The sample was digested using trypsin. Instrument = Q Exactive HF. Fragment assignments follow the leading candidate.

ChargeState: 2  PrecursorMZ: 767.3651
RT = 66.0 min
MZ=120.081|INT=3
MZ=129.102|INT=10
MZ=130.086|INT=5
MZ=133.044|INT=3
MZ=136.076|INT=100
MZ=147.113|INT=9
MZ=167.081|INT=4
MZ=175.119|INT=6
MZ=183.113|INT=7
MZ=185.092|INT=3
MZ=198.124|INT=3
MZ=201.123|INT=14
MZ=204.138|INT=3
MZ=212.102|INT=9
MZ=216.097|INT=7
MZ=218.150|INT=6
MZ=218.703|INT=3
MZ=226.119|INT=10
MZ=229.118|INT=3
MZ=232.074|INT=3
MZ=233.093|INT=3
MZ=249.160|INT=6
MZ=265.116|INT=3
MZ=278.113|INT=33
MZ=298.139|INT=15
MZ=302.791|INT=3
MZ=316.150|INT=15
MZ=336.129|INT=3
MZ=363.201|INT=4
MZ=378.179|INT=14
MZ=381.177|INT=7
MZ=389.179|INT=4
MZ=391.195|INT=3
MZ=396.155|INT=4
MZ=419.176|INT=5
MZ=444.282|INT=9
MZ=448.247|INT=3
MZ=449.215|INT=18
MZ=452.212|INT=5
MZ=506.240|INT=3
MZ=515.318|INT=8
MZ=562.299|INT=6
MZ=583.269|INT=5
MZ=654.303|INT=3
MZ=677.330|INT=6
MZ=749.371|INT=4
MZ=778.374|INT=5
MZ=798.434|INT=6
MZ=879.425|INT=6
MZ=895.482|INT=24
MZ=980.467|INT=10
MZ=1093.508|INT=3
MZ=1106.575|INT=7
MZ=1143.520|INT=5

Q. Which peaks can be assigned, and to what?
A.
| m/z | ion |
|---|---|
| 147.113 | y1 |
| 218.150 | y2 |
| 378.179 | y3 |
| 449.215 | y4 |
| 562.299 | y5 |
| 677.330 | y6 |
| 778.374 | y7 |
| 879.425 | y8 |
| 980.467 | y9 |
| 1143.520 | y10 |
| 278.113 | b3 |
| 391.195 | b4 |
| 129.102 | y1-H2O |
| 130.086 | y1-NH3 |
| 201.123 | y2-NH3 |
| 381.177 | y7-NH3 2+ |
| 363.201 | a4 |
| 229.118 | internal-DI |
| 232.074 | internal-AC[+57.0215] |
| 265.116 | internal-YT |
| 419.176 | internal-TTTD |
| 133.044 | imm(C(cam)) |
| 136.076 | imm(Y) |

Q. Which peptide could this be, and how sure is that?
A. GGYLYTTTDIAC[+57.0215]AK
Confidence: 99%
Other contenders: none in contention

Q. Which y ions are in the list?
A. y1, y2, y3, y4, y5, y6, y7, y8, y9 and y10.

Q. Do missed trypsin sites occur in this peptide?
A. Missed cleavages: none.

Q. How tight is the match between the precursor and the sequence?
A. The m/z calculates to 767.3663, so the error is -1.6 ppm.

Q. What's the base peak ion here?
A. That peak, m/z 136.076, is imm(Y): the immonium ion of tyrosine.